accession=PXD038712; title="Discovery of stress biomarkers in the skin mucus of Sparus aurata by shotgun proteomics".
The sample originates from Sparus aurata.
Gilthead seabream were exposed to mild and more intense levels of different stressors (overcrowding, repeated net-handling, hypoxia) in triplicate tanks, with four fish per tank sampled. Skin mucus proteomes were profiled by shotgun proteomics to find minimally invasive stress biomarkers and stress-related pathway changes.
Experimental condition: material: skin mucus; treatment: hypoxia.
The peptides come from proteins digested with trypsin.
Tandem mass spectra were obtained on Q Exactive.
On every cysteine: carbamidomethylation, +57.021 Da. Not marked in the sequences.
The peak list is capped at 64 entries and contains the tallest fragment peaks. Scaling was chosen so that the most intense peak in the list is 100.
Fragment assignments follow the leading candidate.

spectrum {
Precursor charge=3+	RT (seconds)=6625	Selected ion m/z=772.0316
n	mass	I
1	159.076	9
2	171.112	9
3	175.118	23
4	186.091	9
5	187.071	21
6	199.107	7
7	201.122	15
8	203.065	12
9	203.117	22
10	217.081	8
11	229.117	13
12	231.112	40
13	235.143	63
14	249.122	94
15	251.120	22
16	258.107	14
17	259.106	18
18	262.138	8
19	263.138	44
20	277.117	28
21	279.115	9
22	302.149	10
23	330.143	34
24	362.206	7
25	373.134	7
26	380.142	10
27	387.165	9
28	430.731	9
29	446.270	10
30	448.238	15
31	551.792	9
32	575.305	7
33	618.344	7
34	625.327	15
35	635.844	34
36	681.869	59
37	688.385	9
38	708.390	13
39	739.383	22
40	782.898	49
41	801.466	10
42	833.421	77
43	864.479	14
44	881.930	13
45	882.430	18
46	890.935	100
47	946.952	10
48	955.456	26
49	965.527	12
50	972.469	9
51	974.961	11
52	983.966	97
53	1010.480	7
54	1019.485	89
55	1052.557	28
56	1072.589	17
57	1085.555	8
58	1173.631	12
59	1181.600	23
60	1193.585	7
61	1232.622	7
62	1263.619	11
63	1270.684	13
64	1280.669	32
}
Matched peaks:
- y1, 175.118
- y4, 446.270
- y7 2+, 430.731
- y9 2+, 551.792
- y10 2+, 625.327
- y11 2+, 681.869
- y12 2+, 739.383
- y13 2+, 782.898
- y14 2+, 833.421
- y15 2+, 890.935
- y16 2+, 955.456
- y17 2+, 983.966
- y18 2+, 1019.485
- b2, 277.117
- y8-NH3, 972.469
- y9-NH3, 1085.555
- y10-NH3, 1232.622
- y15-H2O 2+, 881.930
- y17-H2O 2+, 974.961
- y18-H2O 2+, 1010.480
- b2-H2O, 259.106
- b3-H2O, 330.143
- b4-H2O, 387.165
- a2, 249.122
- internal-AS, 159.076
- internal-GE, 187.071
- internal-SL, 201.122
- internal-SD, 203.065
- internal-DT, 217.081
- internal-DL, 229.117
- internal-AGE, 258.107
- internal-AGED, 373.134
- y15-H2O 2+ M+1, 882.430
Putative peptide: EFAGEDTSDLFLEEREASLR (confidence 0.99)
Calculated monoisotopic mass: 2313.0761 Da; Precursor error: -1.3 ppm; Intensity explained: 64%; Bonds covered: 13 of 19; Protein: Exportin-1 (XPO1, A0A671VQ77); Position in protein: 1032-1051; Protein's organism: Sparus aurata; Order not shown by the fragments: E1-F2, L12-E13, E14-E16, A17-L19
Probably co-isolated: YVVESTGVFLSVDK [z=2] - y2 262.138, b2 263.138, b3 362.206, y4 448.238, y6 708.390, y8 864.479, y9 965.527, y10 1052.557, y11 1181.600, y12 1280.669